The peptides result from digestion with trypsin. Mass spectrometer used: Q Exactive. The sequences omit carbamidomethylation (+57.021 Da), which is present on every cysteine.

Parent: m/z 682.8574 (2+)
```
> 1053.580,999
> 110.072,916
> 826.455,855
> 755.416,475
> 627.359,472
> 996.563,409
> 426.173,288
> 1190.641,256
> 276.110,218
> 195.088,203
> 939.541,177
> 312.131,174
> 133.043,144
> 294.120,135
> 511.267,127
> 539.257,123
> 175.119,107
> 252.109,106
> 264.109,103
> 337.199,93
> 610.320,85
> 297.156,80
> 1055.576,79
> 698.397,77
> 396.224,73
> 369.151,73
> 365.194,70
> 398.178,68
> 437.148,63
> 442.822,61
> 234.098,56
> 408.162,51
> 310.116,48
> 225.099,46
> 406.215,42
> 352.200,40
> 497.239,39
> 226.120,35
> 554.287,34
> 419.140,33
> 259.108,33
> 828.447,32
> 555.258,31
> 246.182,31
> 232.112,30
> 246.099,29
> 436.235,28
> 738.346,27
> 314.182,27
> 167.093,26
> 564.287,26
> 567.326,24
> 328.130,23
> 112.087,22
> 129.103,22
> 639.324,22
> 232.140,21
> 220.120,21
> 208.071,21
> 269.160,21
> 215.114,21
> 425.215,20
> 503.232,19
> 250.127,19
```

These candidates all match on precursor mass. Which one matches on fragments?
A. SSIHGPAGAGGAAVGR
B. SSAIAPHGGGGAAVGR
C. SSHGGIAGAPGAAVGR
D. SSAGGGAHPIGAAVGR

Answer: C, SSHGGIAGAPGAAVGR. Matched b and y fragment ions: 4 for A, 3 for B, 15 for C and 3 for D.

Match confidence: confident, 99%
What each peak is:
* 110.072 = Imm-H
* 112.087 = Imm-R-NH3
* 167.093 = internal HG-CO
* 175.119 = y1
* 195.088 = internal HG
* 215.114 = y2-NH3
* 225.099 = internal SH
* 226.120 = internal GAP
* 232.140 = y2
* 252.109 = internal HGG
* 294.120 = b3-H2O
* 297.156 = internal AGAP
* 312.131 = b3
* 314.182 = y3-NH3
* 365.194 = internal HGGI
* 369.151 = b4
* 396.224 = internal PGAAV
* 398.178 = a5
* 408.162 = b5-H2O
* 426.173 = b5
* 539.257 = b6
* 627.359 = y7
* 698.397 = y8
* 738.346 = b9
* 755.416 = y9
* 826.455 = y10
* 939.541 = y11
* 996.563 = y12
* 1053.580 = y13
* 1190.641 = y14